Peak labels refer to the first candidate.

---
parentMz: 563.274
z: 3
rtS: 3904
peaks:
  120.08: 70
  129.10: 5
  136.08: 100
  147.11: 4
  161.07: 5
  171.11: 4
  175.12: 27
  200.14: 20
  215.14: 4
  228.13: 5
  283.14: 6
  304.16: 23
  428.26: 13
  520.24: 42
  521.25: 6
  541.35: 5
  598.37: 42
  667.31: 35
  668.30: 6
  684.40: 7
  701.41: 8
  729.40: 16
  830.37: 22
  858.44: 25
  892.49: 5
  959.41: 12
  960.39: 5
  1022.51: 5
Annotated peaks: 175.12 y1 +R | 304.16 y2 +E | 520.24 y4 +SE | 667.31 y5 +F | 830.37 y6 +Y | 959.41 y7 +E | 428.26 b4 | 541.35 b5 +L | 598.37 b6 +G | 729.40 b7 +M | 858.44 b8 +E | 701.41 a7 | 171.11 int LG | 215.14 int TL | 120.08 imm F | 136.08 imm Y
Peptide call: RGTLLGMEYFSEER
Assignment confidence: 99%
Chemical formula: C73H114N20O24S | Calculated monoisotopic mass: 1686.8036 Da | Intensity explained: 85% | Protein match: Elongation factor 4 (lepA, A0AAJ5VDQ4) | Location: 440-453 | Stretches of unproven order: R1-L4, S11-E12

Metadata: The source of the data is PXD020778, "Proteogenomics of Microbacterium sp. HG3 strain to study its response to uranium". Source species: Microbacterium sp. The sample: strain: HG3. The proteins were cleaved with trypsin. Acquisition was done on Q Exactive HF.